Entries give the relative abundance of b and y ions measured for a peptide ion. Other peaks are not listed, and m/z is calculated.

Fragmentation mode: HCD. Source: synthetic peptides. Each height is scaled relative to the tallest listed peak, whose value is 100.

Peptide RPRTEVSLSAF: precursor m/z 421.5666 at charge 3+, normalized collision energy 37
166.086	100	y1
237.123	7	y2
254.161	1	b2
320.680	20	b5²⁺
370.214	5	b6²⁺
410.262	1	b3
413.730	44	b7²⁺
470.272	17	b8²⁺
513.788	23	b9²⁺
549.307	1	b10²⁺
623.340	9	y6
739.421	2	b6
826.453	2	b7
1009.531	3	y9
1026.569	2	b9

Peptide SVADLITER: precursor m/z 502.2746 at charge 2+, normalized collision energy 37
175.119	40	y1
187.108	82	b2
258.145	7	b3
304.162	6	y2
373.172	7	b4
405.209	33	y3
518.293	39	y4
631.377	69	y5
746.404	35	y6
817.441	100	y7

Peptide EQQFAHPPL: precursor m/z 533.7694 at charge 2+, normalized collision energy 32
132.102	2	y1
229.155	21	y2
258.108	5	b2
326.207	100	y3
386.167	2	b3
463.266	9	y4
534.303	9	y5
681.372	15	y6
741.331	2	b6
809.430	9	y7

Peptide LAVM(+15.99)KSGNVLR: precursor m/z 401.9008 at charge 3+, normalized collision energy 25
175.119	6	y1
185.128	26	b2
284.197	2	b3
288.203	7	y2
387.235	10	y7²⁺
460.753	59	y8²⁺
510.287	95	y9²⁺
545.805	100	y10²⁺
558.336	12	y5
559.327	3	b5
645.368	35	y6
646.359	9	b6
773.463	28	y7
920.498	3	y8

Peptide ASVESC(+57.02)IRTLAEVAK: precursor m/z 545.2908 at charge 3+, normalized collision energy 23
147.113	1	y1
159.076	14	b2
159.113	4	y3²⁺
218.150	1	y2
258.145	1	b3
387.187	3	b4
444.269	3	y8²⁺
500.811	2	y9²⁺
517.298	2	y5
580.826	5	y10²⁺
624.342	43	y11²⁺
688.864	100	y12²⁺
731.430	2	y7
738.398	74	y13²⁺
781.914	22	y14²⁺

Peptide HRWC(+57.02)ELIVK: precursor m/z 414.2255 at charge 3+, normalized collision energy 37
147.113	33	y1
147.587	2	b2²⁺
246.181	10	y2
294.167	14	b2
320.642	21	b4²⁺
385.164	100	b5²⁺
441.706	39	b6²⁺
480.247	2	b3
640.277	7	b4
769.320	70	b5
882.404	33	b6
995.488	4	b7

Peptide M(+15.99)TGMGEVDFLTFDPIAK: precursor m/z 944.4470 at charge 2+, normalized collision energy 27
147.113	7	y1
218.150	21	y2
249.090	69	b2
306.112	44	b3
331.234	3	y3
428.287	100	y4
437.152	21	b4
494.174	6	b5
526.295	1	y9²⁺
543.314	27	y5
623.216	14	b6
690.382	23	y6
722.285	10	b7
791.430	52	y7
791.895	1	y14²⁺
820.405	3	y15²⁺
837.312	8	b8
870.929	2	y16²⁺
904.514	31	y8
984.380	6	b9
1051.582	28	y9
1097.464	6	b10
1166.609	61	y10
1198.512	3	b11
1265.678	42	y11
1394.720	12	y12
1451.742	49	y13
1460.607	5	b13
1582.782	9	y14
1639.804	16	y15
1740.851	1	y16

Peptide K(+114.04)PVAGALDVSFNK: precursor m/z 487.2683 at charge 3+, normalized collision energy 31
147.113	5	y1
261.156	21	y2
297.666	2	y5²⁺
319.685	3	b6²⁺
340.198	4	b2
376.227	2	b7²⁺
408.224	14	y3
411.721	2	y7²⁺
433.740	4	b8²⁺
439.266	9	b3
495.256	58	y4
510.303	9	b4
567.325	24	b5
594.325	32	y5
638.362	100	b6
709.352	59	y6
751.446	11	b7
822.436	7	y7
866.473	22	b8

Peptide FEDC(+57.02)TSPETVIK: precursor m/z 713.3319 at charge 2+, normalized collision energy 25
147.113	14	y1
260.197	14	y2
277.118	56	b2
359.265	5	y3
392.145	27	b3
460.313	8	y4
517.763	5	y9²⁺
552.176	8	b4
575.276	8	y10²⁺
589.356	1	y5
639.798	4	y11²⁺
653.224	5	b5
686.408	59	y6
740.256	5	b6
773.440	56	y7
874.488	50	y8
1034.519	29	y9
1149.546	100	y10
1166.467	3	b10
1278.588	8	y11
1279.551	6	b11

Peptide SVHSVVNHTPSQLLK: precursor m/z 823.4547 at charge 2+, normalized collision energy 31
147.113	22	y1
187.108	3	b2
260.197	27	y2
324.167	100	b3
373.281	18	y3
411.199	58	b4
481.246	8	b9²⁺
501.340	4	y4
510.267	31	b5
568.825	1	y10²⁺
573.289	10	b11²⁺
588.372	6	y5
609.336	27	b6
618.359	3	y11²⁺
637.318	50	b12²⁺
661.875	10	y12²⁺
685.424	90	y6
693.860	37	b13²⁺
723.378	18	b7
730.404	58	y13²⁺
750.402	12	b14²⁺
779.939	1	y14²⁺
786.472	32	y7
860.437	19	b8
923.531	23	y8
961.485	32	b9
1037.574	36	y9
1136.642	47	y10
1145.570	3	b11
1235.711	19	y11
1273.628	9	b12
1322.743	37	y12
1386.712	9	b13
1459.802	3	y13
1499.797	3	b14

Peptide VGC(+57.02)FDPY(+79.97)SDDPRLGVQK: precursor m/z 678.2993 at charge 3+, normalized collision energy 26
147.113	4	y1
157.097	4	b2
317.128	24	b3
399.253	84	y7²⁺
431.261	2	y4
456.767	2	y8²⁺
464.196	4	b4
579.223	13	b5
679.311	10	y11²⁺
727.837	100	y12²⁺
785.351	46	y13²⁺
797.499	31	y7
858.885	32	y14²⁺
912.526	2	y8
938.900	7	y15²⁺
967.411	17	y16²⁺
1114.585	2	y10
1236.391	10	b10

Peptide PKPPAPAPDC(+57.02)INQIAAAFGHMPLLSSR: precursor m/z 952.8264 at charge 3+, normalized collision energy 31
175.119	16	y1
226.155	42	b2
349.183	11	y3
470.755	16	y8²⁺
499.266	11	y9²⁺
572.800	16	y10²⁺
643.837	16	y12²⁺
672.404	100	y6
679.356	16	y13²⁺
693.845	11	b13²⁺
803.444	37	y7
856.949	11	y16²⁺
871.467	11	b9
940.503	32	y8
993.506	11	y18²⁺
997.525	63	y9
1099.546	21	y20²⁺
1144.593	53	y10
1183.591	37	y22²⁺
1215.630	32	y11
1267.636	21	y24²⁺
1286.667	32	y12
1316.162	26	y25²⁺
1357.704	37	y13